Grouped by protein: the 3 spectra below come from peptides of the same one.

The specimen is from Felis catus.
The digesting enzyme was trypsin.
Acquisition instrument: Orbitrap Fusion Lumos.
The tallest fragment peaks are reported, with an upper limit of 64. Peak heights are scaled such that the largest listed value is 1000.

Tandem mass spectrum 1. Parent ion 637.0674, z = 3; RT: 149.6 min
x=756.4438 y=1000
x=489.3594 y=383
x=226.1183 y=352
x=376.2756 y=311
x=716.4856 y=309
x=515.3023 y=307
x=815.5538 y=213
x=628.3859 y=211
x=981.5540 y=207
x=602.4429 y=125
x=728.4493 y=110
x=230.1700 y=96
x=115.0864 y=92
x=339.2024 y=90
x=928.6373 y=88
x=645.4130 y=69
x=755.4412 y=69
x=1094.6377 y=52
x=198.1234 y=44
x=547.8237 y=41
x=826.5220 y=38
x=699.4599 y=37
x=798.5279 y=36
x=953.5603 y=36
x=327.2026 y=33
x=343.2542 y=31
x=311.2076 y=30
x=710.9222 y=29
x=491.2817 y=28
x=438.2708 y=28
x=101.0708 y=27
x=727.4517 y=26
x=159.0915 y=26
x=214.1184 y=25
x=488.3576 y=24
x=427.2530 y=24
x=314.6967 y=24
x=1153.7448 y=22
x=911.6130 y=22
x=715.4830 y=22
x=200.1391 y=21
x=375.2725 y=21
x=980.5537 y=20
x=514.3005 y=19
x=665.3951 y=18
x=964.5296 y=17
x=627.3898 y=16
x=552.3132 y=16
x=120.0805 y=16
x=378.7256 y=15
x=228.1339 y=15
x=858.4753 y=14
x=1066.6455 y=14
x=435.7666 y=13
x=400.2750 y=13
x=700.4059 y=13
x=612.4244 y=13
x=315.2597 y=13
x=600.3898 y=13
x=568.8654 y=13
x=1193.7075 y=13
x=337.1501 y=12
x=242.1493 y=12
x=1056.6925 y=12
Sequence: [+229.1629]-IGDLQPQIVNLLK[+229.1629], secure
Annotated peaks:
x=756.4438 y=1000 b5
x=489.3594 y=383 y2
x=226.1183 y=352 internal QP
x=376.2756 y=311 y1
x=716.4856 y=309 y4
x=515.3023 y=307 b3
x=815.5538 y=213 y5
x=628.3859 y=211 b4
x=981.5540 y=207 b7
x=602.4429 y=125 y3
x=728.4493 y=110 a5
x=230.1700 y=96 tag ion
x=115.0864 y=92 unknown
x=339.2024 y=90 internal LQP
x=928.6373 y=88 y6
x=645.4130 y=69 unknown
x=755.4412 y=69 unknown
x=1094.6377 y=52 b8
x=198.1234 y=44 internal QP-CO
x=547.8237 y=41 unknown
x=826.5220 y=38 unknown
x=699.4599 y=37 y4-NH3
x=798.5279 y=36 y5-NH3
x=953.5603 y=36 a7
x=327.2026 y=33 internal IVN
x=343.2542 y=31 b1
x=311.2076 y=30 unknown
x=710.9222 y=29 unknown
x=491.2817 y=28 unknown
x=438.2708 y=28 internal PQIV
x=101.0708 y=27 imm Q
x=727.4517 y=26 unknown
x=159.0915 y=26 unknown
x=214.1184 y=25 internal VN
x=488.3576 y=24 unknown
x=427.2530 y=24 unknown
x=314.6967 y=24 unknown
x=1153.7448 y=22 y8
x=911.6130 y=22 y6-NH3
x=715.4830 y=22 unknown
x=200.1391 y=21 internal NL-CO
x=375.2725 y=21 unknown
x=980.5537 y=20 unknown
x=514.3005 y=19 unknown
x=665.3951 y=18 internal PQIVNL
x=964.5296 y=17 b7-NH3
x=627.3898 y=16 unknown
x=552.3132 y=16 internal PQIVN
x=120.0805 y=16 unknown
x=378.7256 y=15 unknown
x=228.1339 y=15 internal NL
x=858.4753 y=14 unknown
x=1066.6455 y=14 a8
x=435.7666 y=13 unknown
x=400.2750 y=13 b2
x=700.4059 y=13 unknown
x=612.4244 y=13 unknown
x=315.2597 y=13 a1
x=600.3898 y=13 a4
x=568.8654 y=13 y8-NH3^2
x=1193.7075 y=13 b9
x=337.1501 y=12 unknown
x=242.1493 y=12 internal LQ
x=1056.6925 y=12 y7

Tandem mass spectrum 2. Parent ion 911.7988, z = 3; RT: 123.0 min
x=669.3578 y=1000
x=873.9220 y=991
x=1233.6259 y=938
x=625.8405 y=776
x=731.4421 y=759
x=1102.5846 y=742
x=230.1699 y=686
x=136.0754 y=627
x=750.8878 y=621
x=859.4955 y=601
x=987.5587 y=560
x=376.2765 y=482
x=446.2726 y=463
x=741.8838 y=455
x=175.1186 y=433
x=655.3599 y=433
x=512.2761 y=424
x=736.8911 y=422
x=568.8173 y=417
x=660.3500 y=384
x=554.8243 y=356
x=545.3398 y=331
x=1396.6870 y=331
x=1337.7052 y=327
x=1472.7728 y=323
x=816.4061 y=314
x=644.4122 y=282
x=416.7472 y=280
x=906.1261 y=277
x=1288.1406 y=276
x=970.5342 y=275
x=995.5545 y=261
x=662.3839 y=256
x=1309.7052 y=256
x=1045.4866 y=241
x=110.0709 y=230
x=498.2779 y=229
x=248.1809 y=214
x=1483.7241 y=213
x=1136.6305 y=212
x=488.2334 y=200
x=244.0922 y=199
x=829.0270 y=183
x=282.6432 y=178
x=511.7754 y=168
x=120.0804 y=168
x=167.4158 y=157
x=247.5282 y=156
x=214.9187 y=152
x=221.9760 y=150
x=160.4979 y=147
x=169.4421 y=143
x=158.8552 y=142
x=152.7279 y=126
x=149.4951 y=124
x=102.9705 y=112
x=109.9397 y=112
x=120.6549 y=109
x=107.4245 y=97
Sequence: [+229.1629]-TRPEFYLNSYMDQQSVVSAIR, secure
Annotated peaks:
x=669.3578 y=1000 b9^2
x=873.9220 y=991 b12^2
x=1233.6259 y=938 y11
x=625.8405 y=776 b8^2
x=731.4421 y=759 y7
x=1102.5846 y=742 y10
x=230.1699 y=686 tag ion
x=136.0754 y=627 imm Y
x=750.8878 y=621 b10^2
x=859.4955 y=601 y8
x=987.5587 y=560 y9
x=376.2765 y=482 unknown
x=446.2726 y=463 y4
x=741.8838 y=455 b10-H2O^2
x=175.1186 y=433 y1
x=655.3599 y=433 unknown
x=512.2761 y=424 b6^2
x=736.8911 y=422 unknown
x=568.8173 y=417 b7^2
x=660.3500 y=384 b9-H2O^2
x=554.8243 y=356 unknown
x=545.3398 y=331 y5
x=1396.6870 y=331 y12
x=1337.7052 y=327 b9
x=1472.7728 y=323 unknown
x=816.4061 y=314 b11^2
x=644.4122 y=282 y6
x=416.7472 y=280 unknown
x=906.1261 y=277 precursor-NH3^3
x=1288.1406 y=276 unknown
x=970.5342 y=275 y9-NH3
x=995.5545 y=261 unknown
x=662.3839 y=256 unknown
x=1309.7052 y=256 a9
x=1045.4866 y=241 b15^2
x=110.0709 y=230 unknown
x=498.2779 y=229 unknown
x=248.1809 y=214 unknown
x=1483.7241 y=213 y13
x=1136.6305 y=212 b7
x=488.2334 y=200 unknown
x=244.0922 y=199 internal DQ
x=829.0270 y=183 unknown
x=282.6432 y=178 unknown
x=511.7754 y=168 unknown
x=120.0804 y=168 imm F
x=167.4158 y=157 unknown
x=247.5282 y=156 unknown
x=214.9187 y=152 unknown
x=221.9760 y=150 unknown
x=160.4979 y=147 unknown
x=169.4421 y=143 unknown
x=158.8552 y=142 unknown
x=152.7279 y=126 unknown
x=149.4951 y=124 unknown
x=102.9705 y=112 unknown
x=109.9397 y=112 unknown
x=120.6549 y=109 unknown
x=107.4245 y=97 unknown

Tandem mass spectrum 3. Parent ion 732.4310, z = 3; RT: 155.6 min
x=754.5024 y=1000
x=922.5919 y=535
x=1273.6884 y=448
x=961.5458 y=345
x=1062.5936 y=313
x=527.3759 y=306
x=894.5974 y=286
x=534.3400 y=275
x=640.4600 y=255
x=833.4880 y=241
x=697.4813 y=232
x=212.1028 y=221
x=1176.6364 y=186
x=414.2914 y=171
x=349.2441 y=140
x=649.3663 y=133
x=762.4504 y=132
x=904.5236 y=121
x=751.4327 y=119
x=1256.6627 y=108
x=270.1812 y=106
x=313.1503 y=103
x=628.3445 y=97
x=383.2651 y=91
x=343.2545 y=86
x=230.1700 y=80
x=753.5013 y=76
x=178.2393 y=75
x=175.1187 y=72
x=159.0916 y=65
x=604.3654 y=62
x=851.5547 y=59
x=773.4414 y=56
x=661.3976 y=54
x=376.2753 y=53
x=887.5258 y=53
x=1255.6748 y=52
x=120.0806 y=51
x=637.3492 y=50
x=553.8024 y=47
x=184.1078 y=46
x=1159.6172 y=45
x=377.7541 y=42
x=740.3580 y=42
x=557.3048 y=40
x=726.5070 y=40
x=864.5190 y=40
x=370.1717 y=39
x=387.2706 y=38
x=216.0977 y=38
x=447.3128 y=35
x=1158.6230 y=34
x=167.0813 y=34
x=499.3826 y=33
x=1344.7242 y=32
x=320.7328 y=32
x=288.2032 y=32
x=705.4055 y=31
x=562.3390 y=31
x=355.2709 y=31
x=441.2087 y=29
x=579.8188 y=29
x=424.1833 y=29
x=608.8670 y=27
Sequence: [+229.1629]-LALLGGPAPNTGAALDFVLR, secure
Annotated peaks:
x=754.5024 y=1000 b6
x=922.5919 y=535 b8
x=1273.6884 y=448 y12
x=961.5458 y=345 y9
x=1062.5936 y=313 y10
x=527.3759 y=306 b3
x=894.5974 y=286 a8
x=534.3400 y=275 y4
x=640.4600 y=255 b4
x=833.4880 y=241 y7
x=697.4813 y=232 b5
x=212.1028 y=221 internal PN
x=1176.6364 y=186 y11
x=414.2914 y=171 b2
x=349.2441 y=140 unknown
x=649.3663 y=133 y5
x=762.4504 y=132 y6
x=904.5236 y=121 y8
x=751.4327 y=119 unknown
x=1256.6627 y=108 y12-NH3
x=270.1812 y=106 unknown
x=313.1503 y=103 internal PNT
x=628.3445 y=97 y12-H2O^2
x=383.2651 y=91 unknown
x=343.2545 y=86 b1
x=230.1700 y=80 tag ion
x=753.5013 y=76 unknown
x=178.2393 y=75 unknown
x=175.1187 y=72 y1
x=159.0916 y=65 unknown
x=604.3654 y=62 unknown
x=851.5547 y=59 b7
x=773.4414 y=56 unknown
x=661.3976 y=54 unknown
x=376.2753 y=53 unknown
x=887.5258 y=53 unknown
x=1255.6748 y=52 y12-H2O
x=120.0806 y=51 imm F
x=637.3492 y=50 y12^2
x=553.8024 y=47 unknown
x=184.1078 y=46 internal PN-CO
x=1159.6172 y=45 y11-NH3
x=377.7541 y=42 unknown
x=740.3580 y=42 unknown
x=557.3048 y=40 unknown
x=726.5070 y=40 a6
x=864.5190 y=40 unknown
x=370.1717 y=39 internal PNTG
x=387.2706 y=38 y3
x=216.0977 y=38 internal NT
x=447.3128 y=35 unknown
x=1158.6230 y=34 y11-H2O
x=167.0813 y=34 unknown
x=499.3826 y=33 a3
x=1344.7242 y=32 y13
x=320.7328 y=32 unknown
x=288.2032 y=32 y2
x=705.4055 y=31 unknown
x=562.3390 y=31 unknown
x=355.2709 y=31 unknown
x=441.2087 y=29 internal PNTGA
x=579.8188 y=29 y11-H2O^2
x=424.1833 y=29 unknown
x=608.8670 y=27 unknown

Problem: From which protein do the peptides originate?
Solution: Collagen type VI alpha 3 chain (COL6A3, A0ABI7X184).